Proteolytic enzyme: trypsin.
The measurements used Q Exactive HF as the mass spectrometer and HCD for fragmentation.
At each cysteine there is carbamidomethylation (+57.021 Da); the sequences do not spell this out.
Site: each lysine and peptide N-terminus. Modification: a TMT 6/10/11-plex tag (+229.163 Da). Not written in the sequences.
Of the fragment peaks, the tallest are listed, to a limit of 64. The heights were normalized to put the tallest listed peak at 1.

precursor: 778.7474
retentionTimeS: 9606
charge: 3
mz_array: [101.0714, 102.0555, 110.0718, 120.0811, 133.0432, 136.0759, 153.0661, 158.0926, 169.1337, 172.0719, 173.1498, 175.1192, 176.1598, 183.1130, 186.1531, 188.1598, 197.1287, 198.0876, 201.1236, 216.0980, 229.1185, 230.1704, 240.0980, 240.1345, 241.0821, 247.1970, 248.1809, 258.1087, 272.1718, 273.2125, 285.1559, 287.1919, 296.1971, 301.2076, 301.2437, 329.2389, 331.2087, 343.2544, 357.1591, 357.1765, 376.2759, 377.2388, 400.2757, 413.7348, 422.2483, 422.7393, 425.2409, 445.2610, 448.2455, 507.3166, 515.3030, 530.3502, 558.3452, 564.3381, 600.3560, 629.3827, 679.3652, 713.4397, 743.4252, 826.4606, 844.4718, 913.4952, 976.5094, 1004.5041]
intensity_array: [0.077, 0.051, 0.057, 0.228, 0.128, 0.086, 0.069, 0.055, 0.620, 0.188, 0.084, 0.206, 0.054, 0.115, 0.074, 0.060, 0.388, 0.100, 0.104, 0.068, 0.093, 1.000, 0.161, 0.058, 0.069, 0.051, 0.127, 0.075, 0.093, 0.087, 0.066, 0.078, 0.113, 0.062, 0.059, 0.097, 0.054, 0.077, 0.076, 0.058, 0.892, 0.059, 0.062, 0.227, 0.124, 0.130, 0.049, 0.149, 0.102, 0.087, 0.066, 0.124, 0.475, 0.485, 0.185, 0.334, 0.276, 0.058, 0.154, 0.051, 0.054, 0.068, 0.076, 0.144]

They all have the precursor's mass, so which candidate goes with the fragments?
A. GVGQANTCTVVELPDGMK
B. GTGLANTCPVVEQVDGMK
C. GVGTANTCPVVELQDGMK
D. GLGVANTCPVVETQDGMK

Option B: GTGLANTCPVVEQVDGMK. Matched b and y ions: 6 for A, 11 for B, 5 for C and 6 for D.

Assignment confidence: 99%
Peaks accounted for: 101.0714: Q immonium, 102.0555: E immonium, 133.0432: C(cam) immonium, 230.1704: tag ion, 287.1919: b1, 296.1971: internal PVV, 357.1591: internal CPV, 357.1765: internal VEQ, 376.2759: y1, 425.2409: internal PVVE, 445.2610: b3, 507.3166: y2, 530.3502: a4, 558.3452: b4, 564.3381: y3, 629.3827: b5, 679.3652: y4, 743.4252: b6, 826.4606: b7-H2O, 844.4718: b7, 976.5094: a8, 1004.5041: b8